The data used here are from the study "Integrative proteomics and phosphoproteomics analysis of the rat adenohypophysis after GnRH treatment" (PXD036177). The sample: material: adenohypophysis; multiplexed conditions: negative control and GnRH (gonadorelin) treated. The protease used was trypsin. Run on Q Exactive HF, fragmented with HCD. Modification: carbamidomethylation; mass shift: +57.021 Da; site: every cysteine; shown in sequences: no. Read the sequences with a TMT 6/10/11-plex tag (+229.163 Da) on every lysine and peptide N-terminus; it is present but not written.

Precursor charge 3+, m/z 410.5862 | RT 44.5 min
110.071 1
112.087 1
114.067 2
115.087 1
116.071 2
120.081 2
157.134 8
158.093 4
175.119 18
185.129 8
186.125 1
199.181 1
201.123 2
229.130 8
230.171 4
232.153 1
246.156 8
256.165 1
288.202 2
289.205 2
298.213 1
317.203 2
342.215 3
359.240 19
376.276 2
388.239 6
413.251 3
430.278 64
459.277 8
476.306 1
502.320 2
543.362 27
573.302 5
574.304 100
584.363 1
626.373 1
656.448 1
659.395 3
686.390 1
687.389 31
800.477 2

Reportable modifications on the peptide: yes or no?
None to report.

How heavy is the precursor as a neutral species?
In daltons, 1228.737, from (m/z − 1.00728) × 3.

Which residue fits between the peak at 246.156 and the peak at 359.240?
The residue matching the gap of 113.084 is leucine or isoleucine (L/I), residue mass 113.084.

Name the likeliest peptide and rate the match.
* SAADIIALAR (prob. 99%)

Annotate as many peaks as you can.
574.304 → b(4)
430.278 → y(4)
687.389 → b(5)
543.362 → y(5)
359.240 → y(3)
175.119 → y(1)
459.277 → b(3)
185.129 → internal IA
229.130 → y(2)-NH3
246.156 → y(2)
157.134 → internal IA-CO
388.239 → b(2)
158.093 → y(1)-NH3
230.171 → intact tag
659.395 → a(5)
342.215 → y(3)-NH3
413.251 → y(4)-NH3
289.205 → a(1)
800.477 → b(6)
317.203 → b(1)
298.213 → internal IIA
256.165 → internal ALA
656.448 → y(6)
112.087 → immonium R-NH3